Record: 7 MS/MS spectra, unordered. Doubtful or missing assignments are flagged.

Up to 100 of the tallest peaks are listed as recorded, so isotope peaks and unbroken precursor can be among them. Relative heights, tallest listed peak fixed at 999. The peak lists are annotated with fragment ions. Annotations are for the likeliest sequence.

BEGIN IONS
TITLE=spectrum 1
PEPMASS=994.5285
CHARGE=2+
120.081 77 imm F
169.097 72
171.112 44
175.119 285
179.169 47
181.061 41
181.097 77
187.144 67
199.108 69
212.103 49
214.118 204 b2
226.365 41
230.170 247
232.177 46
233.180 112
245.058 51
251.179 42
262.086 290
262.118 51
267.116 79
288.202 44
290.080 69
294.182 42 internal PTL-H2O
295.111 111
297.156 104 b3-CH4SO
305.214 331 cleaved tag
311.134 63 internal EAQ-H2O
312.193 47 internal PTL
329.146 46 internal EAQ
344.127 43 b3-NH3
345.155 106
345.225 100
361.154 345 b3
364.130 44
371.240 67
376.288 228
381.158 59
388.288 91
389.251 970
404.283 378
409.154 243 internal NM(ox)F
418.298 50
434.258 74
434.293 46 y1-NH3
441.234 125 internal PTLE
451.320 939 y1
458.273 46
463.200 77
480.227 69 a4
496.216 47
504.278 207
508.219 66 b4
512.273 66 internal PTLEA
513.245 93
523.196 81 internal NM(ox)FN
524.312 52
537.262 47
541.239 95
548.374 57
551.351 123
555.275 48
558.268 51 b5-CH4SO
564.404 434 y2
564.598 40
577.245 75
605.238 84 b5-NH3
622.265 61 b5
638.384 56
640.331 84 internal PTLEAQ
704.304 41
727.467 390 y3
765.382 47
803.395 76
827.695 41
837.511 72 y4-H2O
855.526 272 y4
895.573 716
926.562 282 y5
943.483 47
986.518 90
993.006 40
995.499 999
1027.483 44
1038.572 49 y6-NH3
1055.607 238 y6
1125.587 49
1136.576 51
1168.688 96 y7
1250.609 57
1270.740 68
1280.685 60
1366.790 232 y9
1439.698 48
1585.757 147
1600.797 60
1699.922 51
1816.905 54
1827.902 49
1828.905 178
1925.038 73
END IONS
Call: VNM(ox)FNPTLEAQYIK(tmtpro), almost certain
Modified residues: oxidation on M3 and a TMTpro tag on K14 | Molecular formula: C84[13C]7H143N19[15N]2O26S | Calculated mass: 1987.0409 Da | Explained intensity: 39% | Bond coverage: 11 of 13 | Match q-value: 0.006 | Observed mass: 1987.042 Da | Order not shown by the fragments: V1-N2, P6-T7

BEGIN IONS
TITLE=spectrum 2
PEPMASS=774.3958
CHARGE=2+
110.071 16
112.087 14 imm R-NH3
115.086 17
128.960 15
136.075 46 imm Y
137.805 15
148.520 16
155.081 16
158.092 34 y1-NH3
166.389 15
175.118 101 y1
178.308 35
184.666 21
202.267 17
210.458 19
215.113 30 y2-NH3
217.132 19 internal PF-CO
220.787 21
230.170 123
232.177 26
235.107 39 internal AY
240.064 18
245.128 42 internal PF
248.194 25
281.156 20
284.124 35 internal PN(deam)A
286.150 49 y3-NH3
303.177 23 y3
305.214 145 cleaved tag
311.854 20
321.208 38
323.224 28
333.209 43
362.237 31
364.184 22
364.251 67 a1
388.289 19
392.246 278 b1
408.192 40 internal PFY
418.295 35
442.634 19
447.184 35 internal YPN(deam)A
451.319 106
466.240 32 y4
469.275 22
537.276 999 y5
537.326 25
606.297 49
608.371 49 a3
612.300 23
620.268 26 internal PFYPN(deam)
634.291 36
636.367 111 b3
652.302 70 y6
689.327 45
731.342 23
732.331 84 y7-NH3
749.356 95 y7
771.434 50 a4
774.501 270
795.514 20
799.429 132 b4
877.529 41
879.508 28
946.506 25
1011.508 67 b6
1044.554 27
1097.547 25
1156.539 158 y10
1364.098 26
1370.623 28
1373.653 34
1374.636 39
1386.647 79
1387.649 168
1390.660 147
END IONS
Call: (tmtpro)-SPFYPN(deam)AYAGR, almost certain
Modified residues: a TMTpro tag on the N-terminus and deamidation on N6 | Molecular formula: C66[13C]7H103N15[15N]2O20 | Calculated mass: 1546.7741 Da | Explained intensity: 59% | Bond coverage: 8 of 10 | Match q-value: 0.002 | Observed mass: 1546.777 Da | Order not shown by the fragments: P2-F3, A9-G10

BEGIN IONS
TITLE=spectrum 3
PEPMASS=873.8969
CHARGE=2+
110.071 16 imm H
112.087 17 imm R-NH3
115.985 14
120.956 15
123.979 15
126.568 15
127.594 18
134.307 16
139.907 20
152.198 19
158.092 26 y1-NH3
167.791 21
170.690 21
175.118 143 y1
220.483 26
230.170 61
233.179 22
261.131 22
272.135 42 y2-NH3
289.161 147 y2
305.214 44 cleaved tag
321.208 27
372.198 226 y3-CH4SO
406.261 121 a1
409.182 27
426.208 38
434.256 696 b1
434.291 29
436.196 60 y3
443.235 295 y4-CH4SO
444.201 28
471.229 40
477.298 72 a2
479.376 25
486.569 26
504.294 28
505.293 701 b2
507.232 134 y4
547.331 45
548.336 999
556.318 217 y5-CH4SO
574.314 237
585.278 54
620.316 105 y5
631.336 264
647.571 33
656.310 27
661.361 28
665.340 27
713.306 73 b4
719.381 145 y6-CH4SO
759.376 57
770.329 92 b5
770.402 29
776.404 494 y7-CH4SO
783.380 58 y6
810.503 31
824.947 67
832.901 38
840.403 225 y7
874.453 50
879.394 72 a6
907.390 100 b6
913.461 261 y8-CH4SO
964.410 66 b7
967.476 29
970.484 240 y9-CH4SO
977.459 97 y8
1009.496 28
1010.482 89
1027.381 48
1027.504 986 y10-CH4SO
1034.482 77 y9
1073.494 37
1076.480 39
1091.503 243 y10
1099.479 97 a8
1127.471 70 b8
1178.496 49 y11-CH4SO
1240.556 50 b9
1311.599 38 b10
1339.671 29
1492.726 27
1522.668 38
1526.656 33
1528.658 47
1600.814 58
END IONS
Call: [+304.2071]-EAC[+47.9847]GGHGYLAM[+15.9949]NR, about even
Observed mass: 1745.779 Da

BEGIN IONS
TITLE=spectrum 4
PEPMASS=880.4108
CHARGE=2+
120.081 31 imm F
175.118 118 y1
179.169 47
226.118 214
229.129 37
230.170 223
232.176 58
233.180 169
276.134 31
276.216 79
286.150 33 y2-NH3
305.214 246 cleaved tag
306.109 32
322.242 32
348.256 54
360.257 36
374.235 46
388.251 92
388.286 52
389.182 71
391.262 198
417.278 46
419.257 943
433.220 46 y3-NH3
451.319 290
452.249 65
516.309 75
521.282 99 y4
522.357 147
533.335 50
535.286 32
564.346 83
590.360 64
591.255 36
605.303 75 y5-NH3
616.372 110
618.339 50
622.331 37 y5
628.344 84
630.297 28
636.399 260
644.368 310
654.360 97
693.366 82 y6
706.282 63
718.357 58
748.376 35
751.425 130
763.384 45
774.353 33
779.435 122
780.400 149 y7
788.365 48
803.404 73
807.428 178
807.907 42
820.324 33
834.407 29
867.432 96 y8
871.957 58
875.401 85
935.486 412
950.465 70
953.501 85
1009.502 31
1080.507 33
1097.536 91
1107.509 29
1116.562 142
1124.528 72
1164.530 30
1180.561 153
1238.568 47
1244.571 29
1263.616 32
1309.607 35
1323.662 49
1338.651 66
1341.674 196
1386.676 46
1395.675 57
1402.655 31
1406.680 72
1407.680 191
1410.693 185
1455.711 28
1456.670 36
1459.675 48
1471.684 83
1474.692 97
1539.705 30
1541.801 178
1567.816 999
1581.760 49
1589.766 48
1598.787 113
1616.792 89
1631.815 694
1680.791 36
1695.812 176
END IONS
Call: (tmtpro)-M(diox)M(ox)FMSSATAFQR, less likely; else (tmtpro)-M(diox)MFM(ox)SSATAFQR, less likely; else (tmtpro)-MM(diox)FM(ox)SSATAFQR, less likely
Observed mass: 1758.807 Da

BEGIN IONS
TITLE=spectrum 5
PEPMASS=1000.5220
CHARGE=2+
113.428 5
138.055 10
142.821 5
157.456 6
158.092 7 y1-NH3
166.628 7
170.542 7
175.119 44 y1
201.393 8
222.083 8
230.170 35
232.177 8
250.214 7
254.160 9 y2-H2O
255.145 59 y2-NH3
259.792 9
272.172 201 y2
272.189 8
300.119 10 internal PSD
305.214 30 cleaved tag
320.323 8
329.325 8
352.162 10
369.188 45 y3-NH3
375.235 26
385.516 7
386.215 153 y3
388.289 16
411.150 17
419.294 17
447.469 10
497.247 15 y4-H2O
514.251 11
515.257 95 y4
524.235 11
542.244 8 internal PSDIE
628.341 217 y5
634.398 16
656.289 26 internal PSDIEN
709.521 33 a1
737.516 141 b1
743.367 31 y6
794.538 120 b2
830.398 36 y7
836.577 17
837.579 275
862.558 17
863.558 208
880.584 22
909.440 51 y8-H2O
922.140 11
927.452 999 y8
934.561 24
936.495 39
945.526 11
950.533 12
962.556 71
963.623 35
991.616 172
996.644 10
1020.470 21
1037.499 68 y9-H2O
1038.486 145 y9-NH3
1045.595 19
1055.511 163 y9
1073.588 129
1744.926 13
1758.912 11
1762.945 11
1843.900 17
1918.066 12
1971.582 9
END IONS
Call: [+304.2071]-K[+304.2071]GC[+45.9877]QPSDIENPR isolated at M+2, highly likely
Observed mass: 1999.029 Da (M+2 peak)

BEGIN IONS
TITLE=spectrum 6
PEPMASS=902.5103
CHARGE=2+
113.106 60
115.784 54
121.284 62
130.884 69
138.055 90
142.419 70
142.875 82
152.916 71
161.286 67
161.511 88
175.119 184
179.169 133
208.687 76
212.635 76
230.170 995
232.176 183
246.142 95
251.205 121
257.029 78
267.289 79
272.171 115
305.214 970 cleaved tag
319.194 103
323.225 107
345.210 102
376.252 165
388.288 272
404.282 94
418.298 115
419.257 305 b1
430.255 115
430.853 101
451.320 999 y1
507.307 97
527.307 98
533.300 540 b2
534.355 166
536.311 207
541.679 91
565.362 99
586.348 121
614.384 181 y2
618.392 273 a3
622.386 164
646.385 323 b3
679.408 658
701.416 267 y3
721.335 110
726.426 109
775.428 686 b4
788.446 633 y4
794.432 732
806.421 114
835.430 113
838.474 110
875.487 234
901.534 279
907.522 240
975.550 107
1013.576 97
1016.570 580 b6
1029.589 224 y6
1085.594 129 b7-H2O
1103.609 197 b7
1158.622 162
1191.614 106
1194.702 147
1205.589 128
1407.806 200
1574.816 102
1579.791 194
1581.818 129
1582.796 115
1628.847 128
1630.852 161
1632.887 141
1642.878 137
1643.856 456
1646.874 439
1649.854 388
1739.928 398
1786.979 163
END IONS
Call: (tmtpro)-NNIEQISSYK(tmtpro), almost certain
Modified residues: a TMTpro tag on the N-terminus and a TMTpro tag on K10 | Molecular formula: C67[13C]14H132N16[15N]4O25 | Calculated mass: 1803.0024 Da | Explained intensity: 35% | Bond coverage: 8 of 9 | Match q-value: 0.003 | Observed mass: 1803.006 Da | Order not shown by the fragments: Q5-I6

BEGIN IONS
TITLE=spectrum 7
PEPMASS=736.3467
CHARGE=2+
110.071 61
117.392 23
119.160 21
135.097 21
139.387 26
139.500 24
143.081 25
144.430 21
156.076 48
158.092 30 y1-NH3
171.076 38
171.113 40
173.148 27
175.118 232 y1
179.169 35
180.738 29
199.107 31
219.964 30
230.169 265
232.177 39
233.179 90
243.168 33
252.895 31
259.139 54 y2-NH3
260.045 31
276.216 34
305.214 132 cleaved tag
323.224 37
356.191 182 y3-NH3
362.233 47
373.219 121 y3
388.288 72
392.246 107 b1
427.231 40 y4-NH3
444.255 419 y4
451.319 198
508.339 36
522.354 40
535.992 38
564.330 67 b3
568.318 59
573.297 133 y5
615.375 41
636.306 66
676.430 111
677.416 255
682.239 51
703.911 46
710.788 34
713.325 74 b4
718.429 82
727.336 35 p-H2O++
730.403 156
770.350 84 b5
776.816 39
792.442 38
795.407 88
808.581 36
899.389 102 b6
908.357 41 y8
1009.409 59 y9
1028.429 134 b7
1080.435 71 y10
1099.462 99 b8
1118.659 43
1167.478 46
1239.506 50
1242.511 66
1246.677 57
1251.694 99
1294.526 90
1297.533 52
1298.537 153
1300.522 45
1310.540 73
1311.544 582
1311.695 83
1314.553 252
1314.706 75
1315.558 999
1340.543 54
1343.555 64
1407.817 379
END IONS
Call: [+304.2071]-SATC[+45.9877]GEEAPTR, highly likely
Observed mass: 1470.679 Da

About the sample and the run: The sample was sourced from Mus musculus. The proteins were cleaved with trypsin. Instrument = Orbitrap Fusion Lumos.